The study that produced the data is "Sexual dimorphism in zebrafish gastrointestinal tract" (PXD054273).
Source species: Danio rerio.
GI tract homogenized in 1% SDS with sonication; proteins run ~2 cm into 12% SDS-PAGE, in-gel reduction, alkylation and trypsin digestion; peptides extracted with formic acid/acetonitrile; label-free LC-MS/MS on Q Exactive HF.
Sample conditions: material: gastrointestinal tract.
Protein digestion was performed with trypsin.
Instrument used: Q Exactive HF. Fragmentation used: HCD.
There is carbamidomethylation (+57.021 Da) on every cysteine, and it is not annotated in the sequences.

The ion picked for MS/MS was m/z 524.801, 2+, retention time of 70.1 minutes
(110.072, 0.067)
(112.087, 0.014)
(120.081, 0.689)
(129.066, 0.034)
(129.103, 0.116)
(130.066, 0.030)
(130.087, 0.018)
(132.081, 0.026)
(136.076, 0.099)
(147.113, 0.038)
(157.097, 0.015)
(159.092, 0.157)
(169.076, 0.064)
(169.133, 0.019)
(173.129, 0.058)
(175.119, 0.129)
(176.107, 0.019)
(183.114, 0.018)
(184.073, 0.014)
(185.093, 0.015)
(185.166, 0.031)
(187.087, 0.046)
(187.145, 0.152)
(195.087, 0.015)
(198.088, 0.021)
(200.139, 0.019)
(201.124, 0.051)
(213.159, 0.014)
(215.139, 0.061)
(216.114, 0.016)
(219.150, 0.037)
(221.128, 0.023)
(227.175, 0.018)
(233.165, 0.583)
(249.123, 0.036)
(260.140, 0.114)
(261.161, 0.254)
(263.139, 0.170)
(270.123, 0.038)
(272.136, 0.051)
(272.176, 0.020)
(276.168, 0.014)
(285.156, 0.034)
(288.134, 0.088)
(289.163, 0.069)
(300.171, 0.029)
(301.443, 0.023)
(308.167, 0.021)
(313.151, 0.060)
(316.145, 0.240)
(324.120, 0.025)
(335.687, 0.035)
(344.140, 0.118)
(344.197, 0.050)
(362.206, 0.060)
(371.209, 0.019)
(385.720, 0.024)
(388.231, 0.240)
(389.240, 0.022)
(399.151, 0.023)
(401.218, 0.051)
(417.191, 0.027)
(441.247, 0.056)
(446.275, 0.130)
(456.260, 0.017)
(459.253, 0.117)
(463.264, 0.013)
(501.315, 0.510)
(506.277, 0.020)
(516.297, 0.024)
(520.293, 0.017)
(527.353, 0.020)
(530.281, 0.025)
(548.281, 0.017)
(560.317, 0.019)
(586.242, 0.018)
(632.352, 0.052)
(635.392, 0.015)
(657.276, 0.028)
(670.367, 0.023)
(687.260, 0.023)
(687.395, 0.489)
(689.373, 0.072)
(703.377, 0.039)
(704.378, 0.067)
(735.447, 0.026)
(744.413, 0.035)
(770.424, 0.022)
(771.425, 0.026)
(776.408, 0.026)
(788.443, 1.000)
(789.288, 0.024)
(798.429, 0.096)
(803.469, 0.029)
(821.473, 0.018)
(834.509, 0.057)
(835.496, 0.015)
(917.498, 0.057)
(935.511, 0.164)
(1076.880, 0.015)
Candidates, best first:
1. LFTWLVNR	secure
PTMs: none
Chemical formula: C51H77N13O11
Theoretical neutral mass: 1047.5866 Da
Intensity explained: 64%
Bonds covered: 7 of 7
Taxon: Danio rerio
Neutral mass: 1047.587 Da
Order not fixed by the main ion series: none
Fragment assignments:
* 112.087 = imm. R-NH3
* 120.081 = imm. F
* 159.092 = imm. W
* 175.119 = y1
* 185.166 = int(LV-CO)
* 213.159 = int(LV)
* 221.128 = int(FT-CO)
* 233.165 = a2
* 249.123 = int(FT)
* 260.140 = int(TW-CO)
* 261.161 = b2
* 270.123 = int(TW-H2O)
* 272.136 = y2-NH3
* 272.176 = int(WL-CO)
* 288.134 = int(TW)
* 289.163 = y2
* 300.171 = int(WL)
* 335.687 = y5-NH3^2
* 344.197 = y5^2
* 362.206 = b3
* 385.720 = y6-H2O^2
* 388.231 = y3
* 401.218 = int(TWL)
* 459.253 = y7-H2O^2
* 501.315 = y4
* 530.281 = b4-H2O
* 670.367 = y5-NH3
* 687.395 = y5
* 788.443 = y6
* 917.498 = y7-H2O
* 935.511 = y7